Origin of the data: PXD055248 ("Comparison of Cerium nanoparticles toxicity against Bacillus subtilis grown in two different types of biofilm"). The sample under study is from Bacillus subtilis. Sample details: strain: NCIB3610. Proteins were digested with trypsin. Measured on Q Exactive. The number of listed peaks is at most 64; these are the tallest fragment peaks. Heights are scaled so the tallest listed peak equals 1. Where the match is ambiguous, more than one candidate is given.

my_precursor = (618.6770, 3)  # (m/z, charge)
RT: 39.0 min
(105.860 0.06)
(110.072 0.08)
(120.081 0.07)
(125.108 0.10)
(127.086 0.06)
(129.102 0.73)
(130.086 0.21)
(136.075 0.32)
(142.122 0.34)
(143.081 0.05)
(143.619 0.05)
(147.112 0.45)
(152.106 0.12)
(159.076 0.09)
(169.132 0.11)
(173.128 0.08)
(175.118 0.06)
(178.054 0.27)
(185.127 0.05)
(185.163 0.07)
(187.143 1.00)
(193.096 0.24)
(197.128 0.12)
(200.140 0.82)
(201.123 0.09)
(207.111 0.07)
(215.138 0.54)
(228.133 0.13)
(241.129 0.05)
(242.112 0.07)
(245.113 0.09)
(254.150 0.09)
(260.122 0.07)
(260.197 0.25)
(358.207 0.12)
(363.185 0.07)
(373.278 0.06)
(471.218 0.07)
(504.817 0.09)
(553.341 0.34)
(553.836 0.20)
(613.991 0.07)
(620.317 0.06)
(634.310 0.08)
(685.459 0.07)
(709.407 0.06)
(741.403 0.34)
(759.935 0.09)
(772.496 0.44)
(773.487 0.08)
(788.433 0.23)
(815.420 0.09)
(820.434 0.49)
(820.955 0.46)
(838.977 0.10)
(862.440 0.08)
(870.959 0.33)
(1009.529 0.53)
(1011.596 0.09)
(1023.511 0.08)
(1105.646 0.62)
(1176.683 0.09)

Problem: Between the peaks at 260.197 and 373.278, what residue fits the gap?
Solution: Gap 113.081: leucine or isoleucine (L/I), residue mass 113.084.

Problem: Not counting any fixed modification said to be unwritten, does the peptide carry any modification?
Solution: Yes, oxidation on M6.

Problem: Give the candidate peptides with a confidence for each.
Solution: LTGTSM[+15.9949]AAPHVSGALALIK, probability 99%

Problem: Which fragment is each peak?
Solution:
110.072 → imm H
129.102 → y1-18
130.086 → y1-17
143.081 → int. AA
147.112 → y1
159.076 → int. TG
185.127 → int. AL
187.143 → y3(2+)
197.128 → b2-18
215.138 → b2
242.112 → int. TGT-18
254.150 → b3-18
260.122 → int. TGT
260.197 → y2
373.278 → y3
504.817 → y10(2+)
553.341 → y11(2+)
685.459 → y7
709.407 → y15-64(2+)
741.403 → y15(2+)
772.496 → y8
820.434 → y17(2+)
862.440 → y18-17(2+)
870.959 → y18(2+)